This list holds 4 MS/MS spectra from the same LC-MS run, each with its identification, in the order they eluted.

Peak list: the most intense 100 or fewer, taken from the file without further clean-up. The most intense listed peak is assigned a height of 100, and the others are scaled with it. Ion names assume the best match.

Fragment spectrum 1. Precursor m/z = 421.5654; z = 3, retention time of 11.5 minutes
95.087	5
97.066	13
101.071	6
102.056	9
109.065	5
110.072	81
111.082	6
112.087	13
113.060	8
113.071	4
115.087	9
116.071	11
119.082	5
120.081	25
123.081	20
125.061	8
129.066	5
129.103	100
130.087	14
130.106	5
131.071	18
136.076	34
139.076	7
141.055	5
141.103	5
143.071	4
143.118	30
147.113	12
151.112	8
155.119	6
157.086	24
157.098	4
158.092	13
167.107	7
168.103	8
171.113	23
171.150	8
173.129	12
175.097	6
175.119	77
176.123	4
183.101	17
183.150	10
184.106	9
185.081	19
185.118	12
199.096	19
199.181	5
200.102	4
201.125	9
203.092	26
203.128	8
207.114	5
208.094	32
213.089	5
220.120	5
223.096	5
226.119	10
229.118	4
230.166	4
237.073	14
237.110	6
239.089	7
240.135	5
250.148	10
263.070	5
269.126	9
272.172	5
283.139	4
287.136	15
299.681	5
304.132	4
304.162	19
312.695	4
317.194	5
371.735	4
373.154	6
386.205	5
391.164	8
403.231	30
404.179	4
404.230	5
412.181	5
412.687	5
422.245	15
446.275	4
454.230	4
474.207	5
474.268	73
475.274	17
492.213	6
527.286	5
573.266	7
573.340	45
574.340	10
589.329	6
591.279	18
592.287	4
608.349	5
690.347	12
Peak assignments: y1 +R = 175.12; y2 +E = 304.16; y3 +V = 403.23; y4 +A = 474.27; y5 +V = 573.34; b2 +M[Oxidation]D = 263.07; b3 +K = 391.16; b4 +T = 492.21; b5 +V = 591.28; b6 +V = 690.35; y1-17 = 158.09; y2-17 = 287.14; y3-17 = 386.21; b3-18 = 373.15; b4-18 = 474.21; b5-64 = 527.29; b5-18 = 573.27; immonium E = 102.06; immonium R-17 = 112.09; y1 isotope = 176.12; y4 isotope = 475.27; y5 isotope = 574.34; b5 isotope = 592.29
Possible identities:
#1 M[Oxidation]DKTVVVAVER - 99%
Explained intensity: 31% | Neutral mass: 1261.674 Da | Order not shown by the fragments: M1-D2

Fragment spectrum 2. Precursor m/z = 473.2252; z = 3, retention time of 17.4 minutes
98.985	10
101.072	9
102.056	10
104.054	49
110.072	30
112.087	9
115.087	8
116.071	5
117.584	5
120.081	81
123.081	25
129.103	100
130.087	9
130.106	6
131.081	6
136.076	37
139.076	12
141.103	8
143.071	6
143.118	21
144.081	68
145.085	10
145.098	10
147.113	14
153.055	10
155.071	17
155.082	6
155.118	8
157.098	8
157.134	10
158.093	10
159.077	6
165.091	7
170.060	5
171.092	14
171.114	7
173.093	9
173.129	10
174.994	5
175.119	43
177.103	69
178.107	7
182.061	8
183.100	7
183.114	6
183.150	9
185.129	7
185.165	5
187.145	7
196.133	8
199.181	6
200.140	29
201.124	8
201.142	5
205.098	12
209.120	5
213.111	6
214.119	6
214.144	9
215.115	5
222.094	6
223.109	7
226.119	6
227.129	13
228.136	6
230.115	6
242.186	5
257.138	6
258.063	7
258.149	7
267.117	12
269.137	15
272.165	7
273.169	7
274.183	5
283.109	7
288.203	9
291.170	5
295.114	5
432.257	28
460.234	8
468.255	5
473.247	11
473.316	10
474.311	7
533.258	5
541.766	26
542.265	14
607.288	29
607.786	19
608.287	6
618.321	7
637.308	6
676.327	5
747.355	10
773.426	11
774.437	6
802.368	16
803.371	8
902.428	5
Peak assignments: y1 +R = 175.12; y4 +VTG = 432.26; y6 +ED = 676.33; y8^2 +SR = 460.23; y9^2 +Y = 541.77; y10^2 +M = 607.29; b2 +GF = 205.10; y1-17 = 158.09; y2-17 = 215.12; y8-17 = 902.43; y9-17^2 = 533.26; a2 = 177.10; immonium E = 102.06; immonium M = 104.05; immonium R-17 = 112.09; immonium F = 120.08; immonium Y = 136.08; a2 isotope = 178.11; y9^2 isotope = 542.27; y10^2 isotope = 607.79; y10^2 2nd isotope = 608.29
Possible identities:
#1 GFMYSREDVTGR - 99%
Explained intensity: 36% | Neutral mass: 1416.654 Da | Order not shown by the fragments: G1-F2, S5-R6, E7-D8, V9-G11

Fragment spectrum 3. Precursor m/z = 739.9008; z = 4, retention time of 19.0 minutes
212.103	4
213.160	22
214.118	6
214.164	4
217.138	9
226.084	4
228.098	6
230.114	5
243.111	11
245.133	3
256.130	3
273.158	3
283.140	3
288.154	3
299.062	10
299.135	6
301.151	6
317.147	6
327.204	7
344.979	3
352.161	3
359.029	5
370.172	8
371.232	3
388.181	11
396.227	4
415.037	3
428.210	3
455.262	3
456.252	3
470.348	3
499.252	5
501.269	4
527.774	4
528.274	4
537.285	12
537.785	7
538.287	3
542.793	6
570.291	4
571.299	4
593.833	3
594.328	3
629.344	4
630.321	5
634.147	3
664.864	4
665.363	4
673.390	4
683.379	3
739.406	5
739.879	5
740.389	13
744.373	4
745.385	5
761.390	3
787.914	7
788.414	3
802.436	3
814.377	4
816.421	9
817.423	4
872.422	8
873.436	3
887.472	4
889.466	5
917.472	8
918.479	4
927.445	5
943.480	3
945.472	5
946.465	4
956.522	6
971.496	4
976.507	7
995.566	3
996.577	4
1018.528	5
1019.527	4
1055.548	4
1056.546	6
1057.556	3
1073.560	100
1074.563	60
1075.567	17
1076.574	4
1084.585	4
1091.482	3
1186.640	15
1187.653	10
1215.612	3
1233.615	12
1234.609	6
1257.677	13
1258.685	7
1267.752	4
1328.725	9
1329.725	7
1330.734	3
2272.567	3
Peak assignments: y5 = 673.39; y6 +E = 802.44; y7 +S = 889.47; y8 +S = 976.51; y9 +P = 1073.56; y9^2 = 537.29; y10 +L = 1186.64; y10^2 = 593.83; y10^3 = 396.23; y11 +A = 1257.68; y11^2 = 629.34; y12 +A = 1328.73; y12^2 = 664.86; y17^2 = 887.47; b2 +LV = 213.16; b3 +N = 327.20; b4 +Q = 455.26; b9 = 956.52; b10 +Q = 1084.59; b10^2 = 542.79; y9-18 = 1055.55; y9-17 = 1056.55; y9-18^2 = 528.27; b13-18^2 = 683.38; internal TQ-18 = 212.10; internal VN = 214.12; internal TQ = 230.11; internal NQ = 243.11; internal SKG = 273.16; internal TVS = 288.15; internal SAAA = 301.15; internal SSAA = 317.15; b2 isotope = 214.16; y9^2 isotope = 537.79; y9^2 2nd isotope = 538.29; y12^2 isotope = 665.36; y9-17 isotope = 1057.56; y9 isotope = 1074.56; y9 2nd isotope = 1075.57; y9 3rd isotope = 1076.57; y10 isotope = 1187.65; y11 isotope = 1258.69; y12 isotope = 1329.73; y12 2nd isotope = 1330.73
Possible identities:
#1 LVNQSKGTQQVTVSSAAALPSSEQERIK - 99%
Explained intensity: 61% | Neutral mass: 2955.574 Da | Order not shown by the fragments: L1-V2, S5-Q9, T12-A16, Q24-K28

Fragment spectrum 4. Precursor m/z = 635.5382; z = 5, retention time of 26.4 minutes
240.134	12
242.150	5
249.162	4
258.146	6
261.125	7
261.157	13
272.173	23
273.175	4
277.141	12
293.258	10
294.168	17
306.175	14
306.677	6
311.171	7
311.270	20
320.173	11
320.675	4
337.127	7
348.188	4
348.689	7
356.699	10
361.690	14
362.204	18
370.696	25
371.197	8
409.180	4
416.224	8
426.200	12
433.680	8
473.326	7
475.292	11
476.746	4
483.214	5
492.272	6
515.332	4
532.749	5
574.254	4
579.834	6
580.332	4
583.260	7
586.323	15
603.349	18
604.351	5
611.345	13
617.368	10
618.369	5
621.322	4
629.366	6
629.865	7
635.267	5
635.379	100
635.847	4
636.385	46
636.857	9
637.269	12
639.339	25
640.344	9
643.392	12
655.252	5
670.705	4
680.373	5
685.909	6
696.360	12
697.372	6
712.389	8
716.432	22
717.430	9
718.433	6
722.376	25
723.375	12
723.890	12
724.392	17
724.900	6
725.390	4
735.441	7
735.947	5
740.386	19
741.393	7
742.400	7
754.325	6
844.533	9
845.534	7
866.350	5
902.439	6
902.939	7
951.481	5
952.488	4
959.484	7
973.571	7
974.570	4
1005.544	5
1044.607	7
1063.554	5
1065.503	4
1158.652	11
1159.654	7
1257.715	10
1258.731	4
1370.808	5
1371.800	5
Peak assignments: y3 +GGK = 261.16; y4 +T = 362.20; y5 +L = 475.29; y6 +Q = 603.35; y7 +I = 716.43; y8 +K = 844.53; y9 +E = 973.57; y10 +A = 1044.61; y11 +N = 1158.65; y11^2 = 579.83; y12 +V = 1257.72; y12^2 = 629.37; y13 +I = 1370.81; y13^2 = 685.91; y14^2 +V = 735.44; b2 +HR = 294.17; b4 +PT = 492.27; b5 +F = 639.34; b5^2 = 320.17; b6 +T = 740.39; b6^2 = 370.70; b8 +PN = 951.48; b16^2 = 902.44; y6-17 = 586.32; b2-17 = 277.14; b5-18 = 621.32; b5-18^2 = 311.17; b6-18 = 722.38; b6-18^2 = 361.69; a5 = 611.35; a6 = 712.39; internal EK-18 = 240.13; internal IQ = 242.15; internal EK = 258.15; internal PNVD = 426.20; b5^2 isotope = 320.68; b6^2 isotope = 371.20; y11^2 isotope = 580.33; y6 isotope = 604.35; y12^2 isotope = 629.87; b5 isotope = 640.34; y7 isotope = 717.43; y7 2nd isotope = 718.43; b6-18 isotope = 723.38; y14^2 isotope = 735.95; b6 isotope = 741.39; b6 2nd isotope = 742.40; y8 isotope = 845.53; b16^2 isotope = 902.94; b8 isotope = 952.49; y9 isotope = 974.57; y11 isotope = 1159.65; y13 isotope = 1371.80
Possible identities:
#1 HRPTFTPNVDMGDHVVIVNAEKIQLTGGK - 99%
Explained intensity: 52% | Neutral mass: 3172.655 Da | Order not shown by the fragments: H1-R2, P3-T4, P7-N8, V9-V15, G27-K29

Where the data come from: Sample: Nitrospira moscoviensis. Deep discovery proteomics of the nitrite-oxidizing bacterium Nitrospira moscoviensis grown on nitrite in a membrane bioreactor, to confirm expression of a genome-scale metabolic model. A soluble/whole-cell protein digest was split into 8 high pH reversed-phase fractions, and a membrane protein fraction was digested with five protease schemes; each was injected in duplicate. The sample: strain: M-1; genome: NZ_CP011801.1; material: cells; medium: NOB mineral salts medium with nitrite; setting: membrane bioreactor, steady state; extract: membrane protein fraction (DDM solubilised). The protein sample was treated with trypsin for digestion. Acquired on Q Exactive.